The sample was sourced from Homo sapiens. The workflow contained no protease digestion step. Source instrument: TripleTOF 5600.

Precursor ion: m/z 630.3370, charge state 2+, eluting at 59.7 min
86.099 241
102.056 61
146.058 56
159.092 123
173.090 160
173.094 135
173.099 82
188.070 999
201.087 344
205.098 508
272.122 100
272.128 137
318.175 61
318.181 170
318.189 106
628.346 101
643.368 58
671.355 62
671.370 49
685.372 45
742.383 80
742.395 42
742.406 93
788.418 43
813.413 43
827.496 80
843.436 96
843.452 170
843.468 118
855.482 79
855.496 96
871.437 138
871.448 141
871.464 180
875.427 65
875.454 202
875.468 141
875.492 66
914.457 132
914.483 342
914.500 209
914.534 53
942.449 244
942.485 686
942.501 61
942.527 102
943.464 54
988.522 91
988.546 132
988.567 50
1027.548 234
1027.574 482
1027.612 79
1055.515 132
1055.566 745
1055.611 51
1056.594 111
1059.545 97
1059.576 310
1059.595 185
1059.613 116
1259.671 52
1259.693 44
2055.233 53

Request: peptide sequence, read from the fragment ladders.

The neutral mass calculated from the precursor m/z 630.3370 and charge 2+ is 1258.659 Da.

y-ion series, C-terminus onward, starting at 19.018 (water plus a proton):
y1 205.098: +186.080 = W
y2 318.181: +113.083 = L/I
y 788.418: +470.237 = residues not identified by this step
y 875.454: +87.036 = S
y 988.546: +113.092 = L/I
y 1059.576: +71.030 = A
Delta mass, final y ion to intact peptide (MH+): 200.09 = possibly A + E

Stepping through the b ions from the N-terminus, beginning from a proton (1.007):
b2 201.087: +200.080 = possibly A + E, or C + P
b3 272.122: +71.035 = A
b 628.346: +356.224 = residues not identified by this step
b 685.372: +57.026 = G
b 871.437: +186.065 = W
b 942.485: +71.048 = A
b 1055.566: +113.081 = L/I
Difference between MH+ less water and the last b ion: 186.09 = W

Joining the ladders at b 628.346 and y 788.418: 156.09 = R

The steps fix <gap 200.080>ALSRGWALW, where a mass stands for residues that they leave open. Any L could be I.

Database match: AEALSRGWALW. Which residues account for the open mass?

The gap of 200.080 is AE, calculated 200.080.
Its calculated mass is 1258.646 Da, and the precursor gives 1258.659.

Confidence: very high
Explained peaks: 205.098 = y1, 318.181 = y2, 788.418 = y6, 875.454 = y7, 988.546 = y8, 1059.576 = y9, 201.087 = b2, 272.122 = b3, 628.346 = b6, 685.372 = b7, 871.437 = b8, 942.485 = b9, 1055.566 = b10, 173.094 = a2, 843.452 = a8, 914.483 = a9, 1027.574 = a10, 86.099 = imm. L/I, 102.056 = imm. E, 159.092 = imm. W